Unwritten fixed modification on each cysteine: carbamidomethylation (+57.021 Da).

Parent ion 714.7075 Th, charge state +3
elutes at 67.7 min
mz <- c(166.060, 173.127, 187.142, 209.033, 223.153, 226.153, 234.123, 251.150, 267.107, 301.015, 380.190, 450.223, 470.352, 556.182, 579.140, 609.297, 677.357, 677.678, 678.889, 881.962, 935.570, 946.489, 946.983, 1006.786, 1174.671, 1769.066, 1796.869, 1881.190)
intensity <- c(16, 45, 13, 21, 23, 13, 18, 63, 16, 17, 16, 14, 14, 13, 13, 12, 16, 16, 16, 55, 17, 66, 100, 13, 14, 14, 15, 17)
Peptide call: LHEFMETYRPVTVPGLPR
Assignment confidence: 60%
Alternative assignments: something else - 40%
Measured neutral mass: 2141.101 Da
Fragment annotation: 935.570: y9, 881.962: y15++, 946.489: y16++, 251.150: b2, 380.190: b3, 223.153: a2, 946.983: y16++ isotope

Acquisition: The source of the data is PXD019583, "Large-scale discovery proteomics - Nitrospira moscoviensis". Organism(s): Nitrospira moscoviensis. Experimental condition: run type: fraction series; strain: M-1; genome: NZ_CP011801.1; material: cells; medium: NOB mineral salts medium with nitrite; setting: membrane bioreactor, steady state; extract: soluble protein fraction, high pH reversed-phase fractionated; fraction: high pH fraction 7. The proteins had been digested by trypsin. The spectra were recorded on Q Exactive.